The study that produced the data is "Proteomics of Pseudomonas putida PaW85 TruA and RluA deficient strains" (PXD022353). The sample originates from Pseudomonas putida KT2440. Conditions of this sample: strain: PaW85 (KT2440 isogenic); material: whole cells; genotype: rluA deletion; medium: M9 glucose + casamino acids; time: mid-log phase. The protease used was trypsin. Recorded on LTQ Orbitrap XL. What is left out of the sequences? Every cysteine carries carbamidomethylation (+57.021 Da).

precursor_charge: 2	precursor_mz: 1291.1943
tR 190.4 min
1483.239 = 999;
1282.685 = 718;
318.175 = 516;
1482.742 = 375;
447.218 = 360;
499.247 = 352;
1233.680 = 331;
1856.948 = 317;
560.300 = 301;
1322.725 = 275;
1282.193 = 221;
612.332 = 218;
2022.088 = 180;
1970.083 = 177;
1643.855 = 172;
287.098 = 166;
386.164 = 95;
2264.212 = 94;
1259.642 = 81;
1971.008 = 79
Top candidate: DGNVLIINVVERPSVSSIEIEGNK, 90%
Modified residues: none
Molecular formula: C111H189N31O39
Calculated monoisotopic mass: 2580.3759 Da
Error: -0.7 ppm
Backbone bonds with an ion: 11 of 23
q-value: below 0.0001
Protein: Outer membrane protein assembly factor BamA (bamA, Q88HI4)
Taxon: Pseudomonas putida
Residues the ladder does not order: G2-N3, N8-V9, V10-R12, P13-E19, G22-K24
Fragment ions:
  318.175 y3
  447.218 y4
  560.300 y5
  1259.642 y12
  1643.855 y15
  1856.948 y17
  1233.680 y23²⁺
  287.098 b3
  386.164 b4
  499.247 b5
  612.332 b6
  1322.725 b12
  2022.088 b19
  2264.212 b21
  1282.193 p-H2O²⁺
  1282.685 p-NH3²⁺